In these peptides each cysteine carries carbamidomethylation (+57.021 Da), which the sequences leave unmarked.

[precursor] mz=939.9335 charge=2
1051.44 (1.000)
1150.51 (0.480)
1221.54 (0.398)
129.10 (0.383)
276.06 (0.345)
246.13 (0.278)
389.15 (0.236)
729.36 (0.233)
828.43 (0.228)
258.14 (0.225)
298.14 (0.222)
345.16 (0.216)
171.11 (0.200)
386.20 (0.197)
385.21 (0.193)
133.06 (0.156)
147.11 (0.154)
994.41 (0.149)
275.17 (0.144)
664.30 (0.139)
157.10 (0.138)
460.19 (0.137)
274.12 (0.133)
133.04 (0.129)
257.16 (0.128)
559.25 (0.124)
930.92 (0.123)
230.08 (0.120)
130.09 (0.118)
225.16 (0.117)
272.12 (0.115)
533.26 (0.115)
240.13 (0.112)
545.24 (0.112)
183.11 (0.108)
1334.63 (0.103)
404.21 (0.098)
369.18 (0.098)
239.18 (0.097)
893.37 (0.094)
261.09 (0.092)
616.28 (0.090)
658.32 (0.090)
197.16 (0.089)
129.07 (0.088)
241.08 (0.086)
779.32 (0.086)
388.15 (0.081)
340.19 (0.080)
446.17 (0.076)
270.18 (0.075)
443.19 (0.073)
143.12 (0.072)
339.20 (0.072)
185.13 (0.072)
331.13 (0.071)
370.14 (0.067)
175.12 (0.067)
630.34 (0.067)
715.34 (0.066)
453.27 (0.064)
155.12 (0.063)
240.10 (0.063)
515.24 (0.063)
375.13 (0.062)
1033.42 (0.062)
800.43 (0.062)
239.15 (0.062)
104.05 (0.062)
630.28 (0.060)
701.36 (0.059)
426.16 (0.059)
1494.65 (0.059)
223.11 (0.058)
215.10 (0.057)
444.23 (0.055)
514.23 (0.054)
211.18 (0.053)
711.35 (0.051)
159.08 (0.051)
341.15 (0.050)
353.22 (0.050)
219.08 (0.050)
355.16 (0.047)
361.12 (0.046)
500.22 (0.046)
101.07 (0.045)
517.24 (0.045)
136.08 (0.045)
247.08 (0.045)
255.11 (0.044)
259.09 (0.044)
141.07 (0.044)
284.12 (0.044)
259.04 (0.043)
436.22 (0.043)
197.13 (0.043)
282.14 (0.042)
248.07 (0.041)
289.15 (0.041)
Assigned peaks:
147.11 y1 +K
275.17 y2 +Q
404.21 y3 +E
533.26 y4 +E
664.30 y5 +M
779.32 y6 +D
893.37 y7 +N
994.41 y8 +T
1051.44 y9 +G
1150.51 y10 +V
1221.54 y11 +A
1334.63 y12 +L
1494.65 y13 +C
171.11 b2 +LG
270.18 b3 +V
385.21 b4 +D
545.24 b5 +C
658.32 b6 +L
729.36 b7 +A
828.43 b8 +V
129.10 y1-H2O
130.09 y1-NH3
257.16 y2-H2O
258.14 y2-NH3
386.20 y3-H2O
515.24 y4-H2O
1033.42 y9-H2O
711.35 b7-H2O
143.12 a2
517.24 a5
701.36 a7
800.43 a8
930.92 p-H2O++
141.07 internal-GT-H2O
157.10 internal-GV
159.08 internal-GT
185.13 internal-LA
215.10 internal-VD
219.08 internal-DM-CO
230.08 internal-ND
241.08 internal-EE-H2O
246.13 internal-CL-CO
247.08 internal-DM
248.07 internal-DC-CO
259.09 internal-EE
261.09 internal-ME
272.12 internal-GVD
274.12 internal-CL
276.06 internal-DC
331.13 internal-TND
345.16 internal-CLA
361.12 internal-NDM
375.13 internal-VDC
388.15 internal-GTND
389.15 internal-DCL
444.23 internal-CLAV
460.19 internal-DCLA
101.07 Q immonium
104.05 M immonium
133.04 C(cam) immonium
First choice: LGVDCLAVGTNDMEEQK
Assignment confidence: high
Alternative assignments: none
PTMs: only the fixed ones | Elemental formula: C76H127N21O30S2 | Precursor mass error: +1.3 ppm | Intensity explained: 74% | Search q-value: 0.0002 | Protein match: T-complex protein 1 subunit epsilon (Bma-cct-5, A0A4E9F855) | Observed mass: 1877.852 Da | Stretches of unproven order: L1-G2

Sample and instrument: Source organism: Brugia malayi. The sample: material: microfilariae; time: microfilariae; treatment: PNGase F deglycosylation in 18O water; extract: total tryptic peptides (no enrichment). Proteolysis: trypsin. Spectra were acquired by HCD fragmentation; the instrument was Q Exactive.